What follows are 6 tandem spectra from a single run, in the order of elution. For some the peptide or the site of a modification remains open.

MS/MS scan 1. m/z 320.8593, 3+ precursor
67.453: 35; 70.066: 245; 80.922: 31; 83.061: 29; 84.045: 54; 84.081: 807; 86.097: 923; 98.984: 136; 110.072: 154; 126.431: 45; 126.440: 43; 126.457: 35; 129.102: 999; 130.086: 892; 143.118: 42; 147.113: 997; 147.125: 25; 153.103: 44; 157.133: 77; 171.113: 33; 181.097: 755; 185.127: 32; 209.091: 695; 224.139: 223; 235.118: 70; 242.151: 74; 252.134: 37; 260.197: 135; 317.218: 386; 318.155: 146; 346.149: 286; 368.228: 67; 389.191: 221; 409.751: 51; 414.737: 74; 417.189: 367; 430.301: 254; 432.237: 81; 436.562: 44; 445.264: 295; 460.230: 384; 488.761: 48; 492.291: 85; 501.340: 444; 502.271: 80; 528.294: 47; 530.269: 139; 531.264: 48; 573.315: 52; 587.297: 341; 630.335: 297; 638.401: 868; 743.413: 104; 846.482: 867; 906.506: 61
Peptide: AAT(-h2o)PHAIGLK
Estimated confidence: 90%
Molecular formula: C44H73N13O11
Theoretical neutral mass: 959.5552 Da
Protein: Uncharacterized protein (SMACR_01511, A0A8S8ZJU7)
Location: 477-486
Annotated peaks: 70.066 [imm P], 84.081 [imm K-NH3], 86.097 [imm L/I], 110.072 [imm H], 129.102 [y1-H2O], 130.086 [y1-NH3], 143.118 [IG-CO internal], 147.113 [y1], 153.103 [T(-h2o)P-CO internal], 157.133 [AI-CO internal], 171.113 [IG internal], 181.097 [T(-h2o)P internal], 185.127 [AI internal], 235.118 [PH internal], 242.151 [AIG internal], 252.134 [AT(-h2o)P internal], 260.197 [y2], 317.218 [y3], 318.155 [T(-h2o)PH internal], 368.228 [y7(2+)], 389.191 [AT(-h2o)PH internal], 409.751 [y8(2+)], 430.301 [y4], 432.237 [a5], 445.264 [y9(2+)], 460.230 [b5], 501.340 [y5], 531.264 [b6], 638.401 [y6]

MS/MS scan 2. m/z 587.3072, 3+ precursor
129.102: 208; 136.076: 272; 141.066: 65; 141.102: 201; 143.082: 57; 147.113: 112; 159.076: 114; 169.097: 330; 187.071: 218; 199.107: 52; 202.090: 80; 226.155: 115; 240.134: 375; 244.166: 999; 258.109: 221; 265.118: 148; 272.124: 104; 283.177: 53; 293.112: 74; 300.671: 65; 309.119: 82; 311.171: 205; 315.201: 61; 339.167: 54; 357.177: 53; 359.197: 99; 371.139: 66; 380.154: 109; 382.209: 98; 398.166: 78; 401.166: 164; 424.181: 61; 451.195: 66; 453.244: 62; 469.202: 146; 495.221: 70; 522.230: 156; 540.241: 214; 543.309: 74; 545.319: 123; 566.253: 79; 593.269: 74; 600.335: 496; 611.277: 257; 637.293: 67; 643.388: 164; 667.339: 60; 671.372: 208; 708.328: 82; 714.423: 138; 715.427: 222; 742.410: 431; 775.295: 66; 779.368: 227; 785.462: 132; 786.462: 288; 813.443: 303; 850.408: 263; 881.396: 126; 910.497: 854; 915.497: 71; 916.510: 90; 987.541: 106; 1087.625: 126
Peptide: AADAS(-h2o)AAAPAAPAAAPTSAPK
Estimated confidence: 70%
Alternative assignments: AAD(-h2o)ASAAAPAAPAAAPTSAPK, 15%
Protein: Histone H1 (SMACR_05926, A0A8S8ZTV5)
Location: 11-31
Annotated peaks for the leading candidate: 129.102 [y1-H2O], 141.066 [AS(-h2o) internal], 141.102 [AP-CO internal], 143.082 [b2], 147.113 [y1], 159.076 [SA internal], 169.097 [AP internal], 187.071 [AD internal], 199.107 [PT internal], 226.155 [y2-H2O], 240.134 [AAP internal], 244.166 [y2], 258.109 [b3], 300.671 [y6(2+)], 311.171 [AAAP internal], 315.201 [y3], 357.177 [APTS internal], 380.154 [b5-H2O], 398.166 [b5], 451.195 [b6-H2O], 469.202 [b6], 522.230 [b7-H2O], 540.241 [b7], 593.269 [b8-H2O], 600.335 [y6], 611.277 [b8], 671.372 [y7], 708.328 [b9], 742.410 [y8], 779.368 [b10], 813.443 [y9], 850.408 [b11], 910.497 [y10]

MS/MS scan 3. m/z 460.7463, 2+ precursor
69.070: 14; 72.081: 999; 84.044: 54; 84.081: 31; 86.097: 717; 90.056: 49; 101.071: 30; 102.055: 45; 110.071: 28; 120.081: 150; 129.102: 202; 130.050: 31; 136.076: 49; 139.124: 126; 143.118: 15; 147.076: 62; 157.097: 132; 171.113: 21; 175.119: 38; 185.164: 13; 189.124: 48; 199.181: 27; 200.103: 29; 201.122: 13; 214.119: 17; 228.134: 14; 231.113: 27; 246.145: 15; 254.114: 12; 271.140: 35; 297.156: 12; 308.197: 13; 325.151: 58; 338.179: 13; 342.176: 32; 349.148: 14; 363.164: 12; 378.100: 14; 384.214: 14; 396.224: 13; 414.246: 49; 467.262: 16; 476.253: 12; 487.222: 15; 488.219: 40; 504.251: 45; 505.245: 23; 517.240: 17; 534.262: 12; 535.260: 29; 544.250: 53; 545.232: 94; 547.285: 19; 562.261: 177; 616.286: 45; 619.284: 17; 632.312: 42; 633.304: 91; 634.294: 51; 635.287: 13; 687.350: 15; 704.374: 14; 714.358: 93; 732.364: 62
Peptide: QAAAYGIGVA
Estimated confidence: 99%
Molecular formula: C41H65N11O13
Theoretical neutral mass: 919.4763 Da
Protein: Importin N-terminal domain-containing protein (SMACR_03526, A0A8S9A677)
Location: 927-936
Annotated peaks: 72.081 [imm V], 84.044 [imm Q-NH3], 86.097 [imm L/I], 90.056 [y1], 101.071 [a1], 129.102 [GV-CO internal], 136.076 [imm Y], 157.097 [GV internal], 171.113 [y2-H2O], 189.124 [y2], 200.103 [b2], 214.119 [AAA internal], 228.134 [y3-H2O], 246.145 [y3], 254.114 [b3-NH3], 271.140 [b3], 325.151 [b4-NH3], 342.176 [b4], 363.164 [AAYG internal], 487.222 [b5-H2O], 488.219 [b5-NH3], 505.245 [b5], 544.250 [b6-H2O], 545.232 [b6-NH3], 562.261 [b6], 704.374 [a8], 714.358 [b8-H2O], 732.364 [b8]

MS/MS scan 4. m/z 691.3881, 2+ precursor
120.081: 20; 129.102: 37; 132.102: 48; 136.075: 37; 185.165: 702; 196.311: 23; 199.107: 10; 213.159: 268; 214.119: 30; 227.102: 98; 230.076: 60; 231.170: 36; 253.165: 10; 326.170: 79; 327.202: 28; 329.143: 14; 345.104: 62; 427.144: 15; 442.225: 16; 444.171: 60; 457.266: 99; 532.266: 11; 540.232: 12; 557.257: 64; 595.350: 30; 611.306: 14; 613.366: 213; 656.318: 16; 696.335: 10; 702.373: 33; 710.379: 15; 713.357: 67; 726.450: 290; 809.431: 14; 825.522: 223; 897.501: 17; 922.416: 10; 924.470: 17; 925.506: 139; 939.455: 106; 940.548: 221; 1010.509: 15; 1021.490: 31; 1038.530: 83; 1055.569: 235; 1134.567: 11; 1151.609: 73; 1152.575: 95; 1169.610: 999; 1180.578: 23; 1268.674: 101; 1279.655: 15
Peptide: IVNDDVLRPEVL
Estimated confidence: 99%
Molecular formula: C61H104N16O20
Theoretical neutral mass: 1380.7613 Da
Protein: Phosphoacetylglucosamine mutase (SMACR_05188, A0A8S8ZSI7)
Location: 245-256
Annotated peaks: 132.102 [y1], 185.165 [a2], 199.107 [PE-CO internal], 213.159 [b2], 214.119 [VN internal], 227.102 [PE internal], 230.076 [ND internal], 231.170 [y2], 326.170 [PEV internal], 327.202 [b3], 329.143 [VND internal], 345.104 [NDD internal], 442.225 [b4], 444.171 [VNDD internal], 457.266 [y4], 540.232 [b5-NH3], 557.257 [b5], 595.350 [y5-H2O], 613.366 [y5], 656.318 [b6], 726.450 [y6], 825.522 [y7], 925.506 [b8], 940.548 [y8], 1038.530 [y9-NH3], 1055.569 [y9], 1134.567 [b10-NH3], 1151.609 [b10], 1152.575 [y10-NH3], 1169.610 [y10], 1268.674 [y11]

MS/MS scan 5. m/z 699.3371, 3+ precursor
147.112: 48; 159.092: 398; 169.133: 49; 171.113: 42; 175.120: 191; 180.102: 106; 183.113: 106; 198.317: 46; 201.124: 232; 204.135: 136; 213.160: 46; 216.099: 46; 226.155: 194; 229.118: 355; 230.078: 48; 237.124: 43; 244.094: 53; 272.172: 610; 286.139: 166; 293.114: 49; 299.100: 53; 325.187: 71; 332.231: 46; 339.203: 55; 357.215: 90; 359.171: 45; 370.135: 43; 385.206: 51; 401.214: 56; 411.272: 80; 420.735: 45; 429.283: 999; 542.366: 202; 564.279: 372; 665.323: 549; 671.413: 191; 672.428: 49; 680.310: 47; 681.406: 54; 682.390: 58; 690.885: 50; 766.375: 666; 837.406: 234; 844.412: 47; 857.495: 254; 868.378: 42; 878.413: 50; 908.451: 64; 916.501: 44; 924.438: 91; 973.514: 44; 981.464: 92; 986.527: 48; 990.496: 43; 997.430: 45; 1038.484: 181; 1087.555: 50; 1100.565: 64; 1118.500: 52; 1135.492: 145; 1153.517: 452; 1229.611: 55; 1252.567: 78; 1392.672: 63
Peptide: LDGVTTWAVN(deam)GGSATTYEPR
Estimated confidence: 90%
Molecular formula: C91H138N24O33
Theoretical neutral mass: 2094.9858 Da
Protein: Bulb-type lectin domain-containing protein (SMACR_02332, A0A8S8ZYW3)
Location: 352-371
Annotated peaks: 159.092 [imm W], 171.113 [AV internal], 175.120 [y1], 201.124 [a2], 216.099 [GSA internal], 229.118 [b2], 230.078 [N(deam)GG internal], 272.172 [y2], 286.139 [b3], 293.114 [YE internal], 357.215 [a4], 359.171 [TWA internal], 385.206 [b4], 401.214 [y3], 564.279 [y4], 665.323 [y5], 766.375 [y6], 837.406 [y7], 844.412 [b8], 924.438 [y8], 981.464 [y9], 1038.484 [y10], 1135.492 [y11-H2O], 1153.517 [y11], 1252.567 [y12]

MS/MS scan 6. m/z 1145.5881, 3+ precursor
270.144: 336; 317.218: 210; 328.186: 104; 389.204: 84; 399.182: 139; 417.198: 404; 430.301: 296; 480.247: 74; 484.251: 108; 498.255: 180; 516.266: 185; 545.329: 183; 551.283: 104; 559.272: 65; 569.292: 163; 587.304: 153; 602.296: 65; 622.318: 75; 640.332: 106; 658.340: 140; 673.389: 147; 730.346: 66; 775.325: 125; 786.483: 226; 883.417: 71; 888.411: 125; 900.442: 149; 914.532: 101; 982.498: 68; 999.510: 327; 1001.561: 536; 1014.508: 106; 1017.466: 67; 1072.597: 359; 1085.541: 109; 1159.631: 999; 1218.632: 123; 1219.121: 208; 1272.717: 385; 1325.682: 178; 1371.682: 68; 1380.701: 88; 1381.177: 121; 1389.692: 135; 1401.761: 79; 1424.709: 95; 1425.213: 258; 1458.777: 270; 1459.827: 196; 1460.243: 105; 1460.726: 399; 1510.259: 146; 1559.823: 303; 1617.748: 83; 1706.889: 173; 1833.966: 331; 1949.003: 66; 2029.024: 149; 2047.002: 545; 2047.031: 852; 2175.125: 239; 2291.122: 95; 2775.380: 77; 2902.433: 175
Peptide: STVEVAAQNVFNKPN(deam)GAFTGEISASQLQDLGIK
Estimated confidence: 90%
Molecular formula: C150H240N40O52
Theoretical neutral mass: 3433.7365 Da
Protein: Triosephosphate isomerase (SMACR_02004, A0A8S8ZJU5)
Location: 57-89
Annotated peaks: 270.144 [b3-H2O], 317.218 [y3], 328.186 [VEV internal], 389.204 [a4], 417.198 [b4], 430.301 [y4], 498.255 [b5-H2O], 516.266 [b5], 545.329 [y5], 569.292 [b6-H2O], 587.304 [b6], 640.332 [b7-H2O], 658.340 [b7], 673.389 [y6], 883.417 [b9-NH3], 900.442 [b9], 914.532 [y8], 999.510 [b10], 1001.561 [y9], 1072.597 [y10], 1159.631 [y11], 1218.632 [y23(2+)], 1272.717 [y12], 1371.682 [b13-NH3], 1380.701 [y26-NH3(2+)], 1401.761 [y13], 1458.777 [y14], 1460.243 [y28(2+)], 1559.823 [y15], 1706.889 [y16], 2029.024 [y20-H2O], 2047.031 [y20], 2175.125 [y21], 2902.433 [y28-NH3]

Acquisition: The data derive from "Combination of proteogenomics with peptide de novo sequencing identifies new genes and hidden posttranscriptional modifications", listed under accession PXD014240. Biological source: Sordaria macrospora. The sample: strain: R19027 (wild type); genotype: wild type; genome: PRJNA391581; material: mycelium; time: 7 days; medium: BMM liquid medium; method: trypsin digestion, pH 8. The digestion used trypsin.